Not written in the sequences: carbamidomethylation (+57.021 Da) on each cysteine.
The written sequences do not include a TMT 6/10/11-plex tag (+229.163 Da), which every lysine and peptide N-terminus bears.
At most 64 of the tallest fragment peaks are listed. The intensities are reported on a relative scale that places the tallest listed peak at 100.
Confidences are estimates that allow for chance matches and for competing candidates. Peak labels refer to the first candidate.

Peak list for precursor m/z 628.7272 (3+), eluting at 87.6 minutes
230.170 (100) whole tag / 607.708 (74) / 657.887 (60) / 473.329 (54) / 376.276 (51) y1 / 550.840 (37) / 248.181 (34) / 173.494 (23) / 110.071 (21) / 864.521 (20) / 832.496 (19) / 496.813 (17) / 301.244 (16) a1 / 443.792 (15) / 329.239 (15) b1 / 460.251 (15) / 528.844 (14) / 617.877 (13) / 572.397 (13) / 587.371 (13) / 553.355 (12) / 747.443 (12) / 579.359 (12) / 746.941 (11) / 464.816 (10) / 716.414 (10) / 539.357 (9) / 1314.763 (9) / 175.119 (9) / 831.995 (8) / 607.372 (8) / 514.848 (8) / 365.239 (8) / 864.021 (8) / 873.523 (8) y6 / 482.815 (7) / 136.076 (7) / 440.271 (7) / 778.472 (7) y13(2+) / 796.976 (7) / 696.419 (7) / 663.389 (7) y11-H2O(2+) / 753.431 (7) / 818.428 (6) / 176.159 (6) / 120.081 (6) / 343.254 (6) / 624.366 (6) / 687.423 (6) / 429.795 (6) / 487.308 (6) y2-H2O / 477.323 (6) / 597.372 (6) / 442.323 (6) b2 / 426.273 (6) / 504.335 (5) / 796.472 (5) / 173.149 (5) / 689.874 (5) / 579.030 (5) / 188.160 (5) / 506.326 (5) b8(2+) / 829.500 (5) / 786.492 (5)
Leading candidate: VLVTVGGRPGLTEK
Match probability: 0.90
Calculated mass: 1883.1610 Da | Precursor mass error: -0.6 ppm | Species: Sus scrofa | Precursor neutral mass: 1883.160 Da | Order not shown by the fragments: V3-R8, P9-E13

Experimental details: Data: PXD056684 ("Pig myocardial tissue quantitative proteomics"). The sample was prepared from Sus scrofa domesticus. Sample conditions: strain: Large White; material: myocardial tissue. Digestion was done with trypsin. Recorded with HCD fragmentation (instrument: Orbitrap Fusion).